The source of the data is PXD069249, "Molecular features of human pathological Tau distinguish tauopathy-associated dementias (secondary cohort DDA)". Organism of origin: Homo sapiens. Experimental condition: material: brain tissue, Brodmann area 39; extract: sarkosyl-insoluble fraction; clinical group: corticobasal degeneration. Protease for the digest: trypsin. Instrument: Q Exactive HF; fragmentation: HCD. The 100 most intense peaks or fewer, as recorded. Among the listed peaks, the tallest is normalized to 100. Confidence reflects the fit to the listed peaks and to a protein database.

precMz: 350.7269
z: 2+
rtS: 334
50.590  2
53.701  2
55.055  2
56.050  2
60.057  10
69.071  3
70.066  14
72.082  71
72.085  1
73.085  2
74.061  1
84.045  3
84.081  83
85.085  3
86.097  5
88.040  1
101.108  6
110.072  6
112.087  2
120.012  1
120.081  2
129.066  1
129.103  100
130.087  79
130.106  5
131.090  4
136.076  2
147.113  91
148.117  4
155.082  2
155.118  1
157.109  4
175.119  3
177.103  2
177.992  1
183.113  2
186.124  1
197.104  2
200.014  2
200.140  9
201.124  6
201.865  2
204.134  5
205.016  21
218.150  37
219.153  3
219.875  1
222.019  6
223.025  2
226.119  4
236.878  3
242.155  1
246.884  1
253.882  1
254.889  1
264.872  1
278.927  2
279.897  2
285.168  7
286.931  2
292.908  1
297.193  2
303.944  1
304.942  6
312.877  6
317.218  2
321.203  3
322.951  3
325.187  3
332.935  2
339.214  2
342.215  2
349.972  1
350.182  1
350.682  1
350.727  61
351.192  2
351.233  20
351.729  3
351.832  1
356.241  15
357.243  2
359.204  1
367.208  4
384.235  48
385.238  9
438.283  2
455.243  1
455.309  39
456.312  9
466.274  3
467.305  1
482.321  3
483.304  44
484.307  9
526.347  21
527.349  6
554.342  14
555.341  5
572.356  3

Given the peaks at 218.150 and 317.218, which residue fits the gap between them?
For a gap of 99.068, the match is valine (V), with residue mass 99.068.

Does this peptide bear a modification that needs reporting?
No.

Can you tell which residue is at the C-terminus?
Lysine, K.

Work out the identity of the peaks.
147.113 is y1 | 218.150 is y2 | 317.218 is y3 | 285.168 is b3 | 384.235 is b4 | 483.304 is b5 | 242.155 is b5^2 | 554.342 is b6 | 129.103 is y1-H2O | 130.087 is y1-NH3 | 200.140 is y2-H2O | 201.124 is y2-NH3 | 197.104 is b2-NH3 | 367.208 is b4-NH3 | 466.274 is b5-NH3 | 356.241 is a4 | 455.309 is a5 | 526.347 is a6 | 342.215 is precursor-NH3^2 | 350.727 is precursor^2 | 129.066 is GA internal | 72.082 is immonium V | 84.081 is immonium K-NH3 | 101.108 is immonium K | 112.087 is immonium R-NH3 | 73.085 is immonium V+i | 85.085 is immonium K-NH3+i | 130.106 is y1-H2O+i | 131.090 is y1-NH3+i | 148.117 is y1+i | 219.153 is y2+i | 357.243 is a4+i | 385.238 is b4+i | 456.312 is a5+i | 484.307 is b5+i | 527.349 is a6+i | 555.341 is b6+i

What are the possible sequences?
RGAVVAK
Est. probability: 90%

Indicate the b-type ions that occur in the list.
b3, b4, b5 and b6.